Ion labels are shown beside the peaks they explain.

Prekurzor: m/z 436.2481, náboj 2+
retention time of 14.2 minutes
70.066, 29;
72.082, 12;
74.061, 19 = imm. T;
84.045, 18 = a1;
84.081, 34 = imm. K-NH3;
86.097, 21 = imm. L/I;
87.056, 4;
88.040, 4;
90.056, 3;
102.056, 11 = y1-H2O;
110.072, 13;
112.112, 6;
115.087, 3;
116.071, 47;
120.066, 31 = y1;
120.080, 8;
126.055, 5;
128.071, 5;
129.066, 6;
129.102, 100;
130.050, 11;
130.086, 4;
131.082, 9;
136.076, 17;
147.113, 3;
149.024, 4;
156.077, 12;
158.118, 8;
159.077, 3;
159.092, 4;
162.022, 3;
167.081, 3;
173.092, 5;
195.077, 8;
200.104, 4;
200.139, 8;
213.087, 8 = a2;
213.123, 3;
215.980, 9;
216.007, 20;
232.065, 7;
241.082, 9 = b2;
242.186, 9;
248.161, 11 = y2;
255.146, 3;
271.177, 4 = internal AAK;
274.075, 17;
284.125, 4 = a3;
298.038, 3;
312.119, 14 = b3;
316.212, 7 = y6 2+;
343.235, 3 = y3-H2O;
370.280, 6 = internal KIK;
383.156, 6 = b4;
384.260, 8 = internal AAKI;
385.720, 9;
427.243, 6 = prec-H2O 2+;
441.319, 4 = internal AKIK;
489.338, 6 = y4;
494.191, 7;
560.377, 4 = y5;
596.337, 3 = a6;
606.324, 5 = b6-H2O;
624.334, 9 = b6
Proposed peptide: [Gln->pyro-Glu]-QEAAKIKT [almost certain]
Formula: C38H66N10O13 | Monoisotopic mass: 870.4811 Da | Mass error: +0.6 ppm | Explained intensity: 36% | Observed mass: 870.482 Da | Residues whose order the peaks leave open: Q1-E2, K5-I6

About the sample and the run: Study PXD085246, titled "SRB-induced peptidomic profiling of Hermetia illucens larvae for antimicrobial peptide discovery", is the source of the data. Species sampled: Hermetia illucens. Sample conditions: material: whole larvae; time: fifth-instar larvae, 24 h after challenge; treatment: untreated control; extract: 8 M urea lysate, ultrafiltration filtrate (peptides). Protease digestion: not performed. For these measurements the instrument was Q Exactive HF-X and fragmentation was done by HCD.